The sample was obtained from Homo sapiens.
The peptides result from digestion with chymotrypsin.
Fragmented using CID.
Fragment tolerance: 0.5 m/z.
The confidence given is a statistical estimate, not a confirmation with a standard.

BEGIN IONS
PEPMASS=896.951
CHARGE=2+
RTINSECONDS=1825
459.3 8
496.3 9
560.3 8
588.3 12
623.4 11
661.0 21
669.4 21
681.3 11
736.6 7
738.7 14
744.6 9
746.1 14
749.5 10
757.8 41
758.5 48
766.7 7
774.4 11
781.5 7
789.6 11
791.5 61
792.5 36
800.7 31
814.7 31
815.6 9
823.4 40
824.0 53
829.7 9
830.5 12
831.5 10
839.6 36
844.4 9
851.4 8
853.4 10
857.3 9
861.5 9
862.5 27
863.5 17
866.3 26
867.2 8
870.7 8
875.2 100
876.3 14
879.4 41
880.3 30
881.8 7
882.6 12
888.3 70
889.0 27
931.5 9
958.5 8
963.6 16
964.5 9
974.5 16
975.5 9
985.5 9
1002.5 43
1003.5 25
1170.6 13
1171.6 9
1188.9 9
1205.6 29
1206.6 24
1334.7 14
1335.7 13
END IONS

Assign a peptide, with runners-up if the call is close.
GGTSREGGQTAPASTRLF [0.99]

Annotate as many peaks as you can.
459.3 [b5] | 560.3 [a6] | 588.3 [b6] | 623.4 [y5] | 746.1 [y14 2+] | 757.8 [b16 2+] | 774.4 [y7-NH3] | 789.6 [y15 2+] | 791.5 [y7] | 792.5 [y7 M+1] | 814.7 [b17 2+] | 830.5 [b9] | 862.5 [y8] | 863.5 [y8 M+1] | 888.3 [prec-H2O 2+] | 931.5 [b10] | 963.6 [y9] | 964.5 [y9 M+1] | 974.5 [a11] | 985.5 [b11-NH3] | 1002.5 [b11] | 1003.5 [b11 M+1] | 1170.6 [b13] | 1171.6 [b13 M+1] | 1205.6 [y12] | 1206.6 [y12 M+1] | 1334.7 [y13] | 1335.7 [y13 M+1]